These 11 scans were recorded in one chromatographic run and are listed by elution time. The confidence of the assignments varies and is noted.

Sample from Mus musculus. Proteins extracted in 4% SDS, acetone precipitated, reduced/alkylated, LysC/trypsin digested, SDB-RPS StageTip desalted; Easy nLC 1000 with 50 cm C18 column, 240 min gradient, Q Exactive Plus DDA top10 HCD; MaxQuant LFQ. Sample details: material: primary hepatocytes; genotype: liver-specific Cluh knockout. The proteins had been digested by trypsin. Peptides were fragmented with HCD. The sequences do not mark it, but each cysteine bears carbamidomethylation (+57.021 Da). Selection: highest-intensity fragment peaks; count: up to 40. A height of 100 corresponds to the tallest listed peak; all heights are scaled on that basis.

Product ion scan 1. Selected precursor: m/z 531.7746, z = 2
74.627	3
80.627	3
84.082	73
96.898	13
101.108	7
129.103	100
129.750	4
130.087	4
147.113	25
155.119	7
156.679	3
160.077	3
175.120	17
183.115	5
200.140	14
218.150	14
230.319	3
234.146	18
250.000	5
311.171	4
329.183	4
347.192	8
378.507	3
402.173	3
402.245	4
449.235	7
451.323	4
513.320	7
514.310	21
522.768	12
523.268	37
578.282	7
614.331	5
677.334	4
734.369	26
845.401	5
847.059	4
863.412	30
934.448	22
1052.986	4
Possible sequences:
#1 KAEGVQ(deam)SQSK | 95%
Formula: C43H75N13O18
Fragment matches:
ion	m/z
imm(K-NH3)	84.082
a(1)	101.108
y(1)-H2O	129.103
y(1)-NH3	130.087
y(1)	147.113
b(2)-NH3	183.115
b(2)	200.140
y(2)	234.146
b(3)-H2O	311.171
b(3)	329.183
y(4)	449.235
prec-H2O++	522.768
prec-NH3++	523.268
y(5)	578.282
y(7)	734.369
y(8)-H2O	845.401
y(8)	863.412
y(9)	934.448

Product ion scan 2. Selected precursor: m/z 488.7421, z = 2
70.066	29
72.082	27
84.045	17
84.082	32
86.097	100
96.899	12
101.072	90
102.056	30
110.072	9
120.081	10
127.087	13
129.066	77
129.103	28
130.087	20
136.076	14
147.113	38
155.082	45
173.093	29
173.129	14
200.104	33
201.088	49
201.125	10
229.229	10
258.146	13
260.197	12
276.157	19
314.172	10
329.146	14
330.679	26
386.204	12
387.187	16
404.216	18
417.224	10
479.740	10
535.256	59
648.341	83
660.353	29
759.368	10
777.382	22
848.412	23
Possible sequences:
#1 GAAELMQQ(deam)K | 98%
Formula: C40H69N11O15S
Fragment matches:
ion	m/z
imm(E-H2O)	84.045
imm(K-NH3)	84.082
imm(L/I)	86.097
a(2)	101.072
imm(E)	102.056
b(2)	129.066
y(1)-H2O	129.103
y(1)-NH3	130.087
y(1)	147.113
int(AE-CO)	173.093
b(3)	200.104
int(AE)	201.088
y(2)-H2O	258.146
y(2)	276.157
int(AEL)	314.172
b(4)	329.146
y(3)-H2O	386.204
y(3)-NH3	387.187
y(3)	404.216
prec-H2O++	479.740
y(4)	535.256
y(5)	648.341
y(6)-H2O	759.368
y(6)	777.382
y(7)	848.412

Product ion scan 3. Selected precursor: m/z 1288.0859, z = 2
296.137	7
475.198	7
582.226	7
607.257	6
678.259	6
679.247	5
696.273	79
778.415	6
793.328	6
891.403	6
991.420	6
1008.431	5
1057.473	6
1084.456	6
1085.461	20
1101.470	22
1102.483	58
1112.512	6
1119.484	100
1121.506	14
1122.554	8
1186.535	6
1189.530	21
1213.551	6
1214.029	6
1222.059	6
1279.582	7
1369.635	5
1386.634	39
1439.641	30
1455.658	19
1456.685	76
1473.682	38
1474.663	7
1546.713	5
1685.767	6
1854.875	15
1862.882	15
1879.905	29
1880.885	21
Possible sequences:
#1 GTHN(deam)GNNPPTQPGLSPNGLNSGQMAN | 80%
#2 GTHNGN(deam)NPPTQPGLSPNGLNSGQMAN | 10%
Fragment matches (top candidate):
ion	m/z
b(3)	296.137
b(6)	582.226
y(6)	607.257
b(7)-H2O	678.259
b(7)-NH3	679.247
b(7)	696.273
b(8)	793.328
y(9)	891.403
b(10)	991.420
y(11)-NH3	1085.461
b(11)-H2O	1101.470
y(11)	1102.483
b(23)-NH3++	1112.512
b(11)	1119.484
b(24)++	1186.535
y(12)	1189.530
b(25)-NH3++	1213.551
b(25)++	1222.059
prec-NH3++	1279.582
b(14)-NH3	1369.635
b(14)	1386.634
y(15)-NH3	1439.641
b(15)-H2O	1455.658
y(15)	1456.685
b(15)	1473.682
y(17)	1685.767
b(19)	1854.875
y(19)-NH3	1862.882
y(19)	1879.905

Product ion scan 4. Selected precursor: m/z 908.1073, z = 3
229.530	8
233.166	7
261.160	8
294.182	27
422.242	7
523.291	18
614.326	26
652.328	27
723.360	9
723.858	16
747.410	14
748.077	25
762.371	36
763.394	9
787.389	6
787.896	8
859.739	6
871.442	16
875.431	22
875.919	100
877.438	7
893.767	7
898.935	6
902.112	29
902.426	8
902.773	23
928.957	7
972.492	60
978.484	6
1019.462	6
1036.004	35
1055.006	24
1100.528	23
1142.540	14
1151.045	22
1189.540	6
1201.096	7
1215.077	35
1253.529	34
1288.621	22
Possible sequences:
#1 SRVVGN(deam)PFDSRTEQGPQVDETQFK | 80%
Fragment matches:
ion	m/z
y(2)	294.182
y(3)	422.242
y(4)	523.291
b(6)	614.326
y(5)	652.328
b(13)++	723.858
b(14)++	787.896
y(15)++	875.431
prec-H2O+++	902.112
prec-NH3+++	902.426
b(17)++	928.957
b(18)++	978.484
b(19)++	1036.004
y(18)++	1055.006
b(20)++	1100.528
b(21)-NH3++	1142.540
b(21)++	1151.045
b(22)++	1215.077
b(23)++	1288.621

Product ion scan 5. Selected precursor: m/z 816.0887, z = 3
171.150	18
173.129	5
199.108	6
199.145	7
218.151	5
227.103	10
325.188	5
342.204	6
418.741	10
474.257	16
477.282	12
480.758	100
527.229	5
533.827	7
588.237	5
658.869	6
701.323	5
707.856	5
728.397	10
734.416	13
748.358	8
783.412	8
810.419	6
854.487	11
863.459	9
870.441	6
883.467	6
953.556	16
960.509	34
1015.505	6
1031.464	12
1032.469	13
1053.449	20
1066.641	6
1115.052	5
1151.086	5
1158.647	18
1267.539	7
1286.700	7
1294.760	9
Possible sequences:
#1 RLVGQGATAVLLDVPDSEGEAQAK + a sodium ion in place of a proton (+21.982 Da) (site open) | 40%
Fragment matches:
ion	m/z
y(2)	218.151
int(LLD)	342.204
b(9)-H2O++	418.741
b(10)++	477.282
y(10)++	527.229
b(11)++	533.827
prec-NH3+++	810.419
b(9)	854.487
b(10)	953.556
b(20)++	1015.505
y(10)	1053.449
b(11)	1066.641
b(22)++	1115.052
y(12)	1267.539
b(13)	1294.760

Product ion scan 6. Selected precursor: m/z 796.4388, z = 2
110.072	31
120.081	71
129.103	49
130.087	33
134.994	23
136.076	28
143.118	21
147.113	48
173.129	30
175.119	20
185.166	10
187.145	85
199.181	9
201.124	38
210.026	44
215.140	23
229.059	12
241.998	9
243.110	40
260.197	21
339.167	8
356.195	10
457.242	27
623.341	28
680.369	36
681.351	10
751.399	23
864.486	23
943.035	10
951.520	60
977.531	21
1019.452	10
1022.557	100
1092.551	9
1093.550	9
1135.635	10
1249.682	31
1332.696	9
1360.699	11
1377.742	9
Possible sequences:
#1 TIQNLASIQSFQ(deam)IK | 95%
Formula: C71H118N18O23
Fragment matches:
ion	m/z
imm(F)	120.081
y(1)-H2O	129.103
y(1)-NH3	130.087
y(1)	147.113
int(SI-CO)	173.129
a(2)	187.145
int(SI)	201.124
b(2)	215.140
int(QN)	243.110
y(2)	260.197
int(IQN)	356.195
b(4)	457.242
y(5)	623.341
y(12)-H2O++	680.369
y(6)	751.399
y(7)	864.486
y(8)	951.520
y(9)	1022.557
y(10)	1135.635
y(11)	1249.682
y(12)	1377.742

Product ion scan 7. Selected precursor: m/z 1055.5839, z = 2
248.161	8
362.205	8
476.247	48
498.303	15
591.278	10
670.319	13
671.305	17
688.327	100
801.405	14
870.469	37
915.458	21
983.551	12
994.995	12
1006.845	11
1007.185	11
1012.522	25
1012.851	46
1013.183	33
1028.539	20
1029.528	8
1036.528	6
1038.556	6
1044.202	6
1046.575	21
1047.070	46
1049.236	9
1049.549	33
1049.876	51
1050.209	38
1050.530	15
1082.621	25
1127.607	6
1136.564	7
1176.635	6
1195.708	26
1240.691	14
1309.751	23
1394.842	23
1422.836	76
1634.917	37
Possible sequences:
#1 LIRDGSIDLVINLPN(deam)NNTK | 99%
Formula: C91H156N26O31
Fragment matches:
ion	m/z
y(2)	248.161
y(3)	362.205
y(4)	476.247
b(4)	498.303
y(5)	591.278
y(6)-H2O	670.319
y(6)-NH3	671.305
y(6)	688.327
y(7)	801.405
b(8)	870.469
y(8)	915.458
b(9)	983.551
y(9)	1028.539
prec-H2O++	1046.575
prec-NH3++	1047.070
b(10)	1082.621
y(10)	1127.607
b(11)	1195.708
y(11)	1240.691
b(12)	1309.751
a(13)	1394.842
b(13)	1422.836
b(15)	1634.917

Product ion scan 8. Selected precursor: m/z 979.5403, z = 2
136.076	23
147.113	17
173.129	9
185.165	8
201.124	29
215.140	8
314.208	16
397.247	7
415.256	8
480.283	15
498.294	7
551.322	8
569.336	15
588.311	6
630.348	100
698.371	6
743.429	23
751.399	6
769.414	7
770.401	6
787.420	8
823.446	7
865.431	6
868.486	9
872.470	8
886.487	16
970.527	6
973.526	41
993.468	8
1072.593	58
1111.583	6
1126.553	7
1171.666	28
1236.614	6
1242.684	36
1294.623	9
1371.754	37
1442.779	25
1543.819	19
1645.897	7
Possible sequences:
#1 SLLTTAEAVVTEIPKEEK | 99%
Formula: C86H148N20O31
Fragment matches:
ion	m/z
y(1)	147.113
a(2)	173.129
b(2)	201.124
int(LT)	215.140
b(3)	314.208
b(4)-H2O	397.247
b(4)	415.256
b(5)-H2O	498.294
b(6)-H2O	569.336
y(5)	630.348
b(7)-H2O	698.371
y(6)	743.429
b(8)-H2O	769.414
b(8)	787.420
b(9)-H2O	868.486
y(7)	872.470
b(9)	886.487
prec-H2O++	970.527
y(8)	973.526
y(9)	1072.593
y(10)	1171.666
y(11)	1242.684
y(12)	1371.754
y(13)	1442.779
y(14)	1543.819

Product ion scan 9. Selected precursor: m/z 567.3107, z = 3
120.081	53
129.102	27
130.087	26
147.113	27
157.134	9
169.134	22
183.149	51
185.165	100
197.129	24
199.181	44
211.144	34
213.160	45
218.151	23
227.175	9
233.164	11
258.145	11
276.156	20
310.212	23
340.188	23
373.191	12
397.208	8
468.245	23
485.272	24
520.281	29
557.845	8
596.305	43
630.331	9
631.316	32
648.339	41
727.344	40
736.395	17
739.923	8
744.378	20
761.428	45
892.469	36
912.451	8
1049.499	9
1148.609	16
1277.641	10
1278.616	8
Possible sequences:
#1 IVPLQ(deam)GAQMLQMLEK | 65%
#2 IVPLQGAQ(deam)MLQMLEK | 30%
Fragment matches (top candidate):
ion	m/z
y(1)-H2O	129.102
y(1)-NH3	130.087
y(1)	147.113
int(VP-CO)	169.134
int(PL-CO)	183.149
a(2)	185.165
int(VP)	197.129
int(PL)	211.144
b(2)	213.160
y(2)-H2O	258.145
y(2)	276.156
b(3)	310.212
int(PLQ(deam))	340.188
int(QML)	373.191
int(PLQ(deam)G)	397.208
int(PLQ(deam)GA)	468.245
y(4)	520.281
int(PLQ(deam)GAQ)	596.305
y(5)-H2O	630.331
y(5)-NH3	631.316
y(5)	648.339
y(13)++	744.378
y(6)	761.428
y(7)	892.469
y(11)	1277.641

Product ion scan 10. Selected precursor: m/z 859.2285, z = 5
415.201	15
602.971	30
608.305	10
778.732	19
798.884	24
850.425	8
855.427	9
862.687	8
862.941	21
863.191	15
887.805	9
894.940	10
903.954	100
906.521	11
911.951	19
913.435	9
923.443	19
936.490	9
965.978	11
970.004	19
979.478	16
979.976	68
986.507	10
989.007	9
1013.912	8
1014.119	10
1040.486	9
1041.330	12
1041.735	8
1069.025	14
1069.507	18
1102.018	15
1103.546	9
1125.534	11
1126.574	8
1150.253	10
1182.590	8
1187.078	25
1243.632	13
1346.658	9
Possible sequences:
#1 AFVTHGGAN(deam)GVYEAIYHGIPM(ox)IGIPLFGEQHDNIAHMVAK | 40%
#2 AFVTHGGAN(deam)GVYEAIYHGIP(ox)MIGIPLFGEQHDNIAHMVAK | 5%
Fragment matches (top candidate):
ion	m/z
int(GIPM(ox))	415.201
y(16)+++	602.971
y(21)+++	778.732
y(14)++	798.884
y(15)++	855.427
y(16)-H2O++	894.940
y(16)++	903.954
b(19)++	979.976
y(18)++	989.007
b(21)++	1102.018
b(23)++	1187.078

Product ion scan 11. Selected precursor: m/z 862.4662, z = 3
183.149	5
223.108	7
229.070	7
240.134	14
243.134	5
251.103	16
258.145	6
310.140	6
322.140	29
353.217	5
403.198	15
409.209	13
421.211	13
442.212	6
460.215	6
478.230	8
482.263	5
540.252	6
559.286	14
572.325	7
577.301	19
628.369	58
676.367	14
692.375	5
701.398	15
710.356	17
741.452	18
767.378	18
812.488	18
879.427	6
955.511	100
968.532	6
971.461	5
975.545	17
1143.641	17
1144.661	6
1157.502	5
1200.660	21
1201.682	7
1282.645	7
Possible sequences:
#1 SYAVVGVPPDVMGIGPAYAIPAALQ(deam)K | 85%
Formula: C120H189N27O34S
Fragment matches:
ion	m/z
a(2)	223.108
int(PAA)	240.134
int(LQ(deam))	243.134
b(2)	251.103
y(2)-H2O	258.145
int(PPD)	310.140
b(3)	322.140
int(VGVP)	353.217
b(4)-H2O	403.198
int(VPPD)	409.209
b(4)	421.211
int(PAALQ(deam))	482.263
int(PPDVM)	540.252
b(6)-H2O	559.286
y(11)++	572.325
b(6)	577.301
y(6)	628.369
b(7)	676.367
y(7)	741.452
y(8)	812.488
y(19)++	955.511
y(9)	975.545
y(11)	1143.641
y(12)	1200.660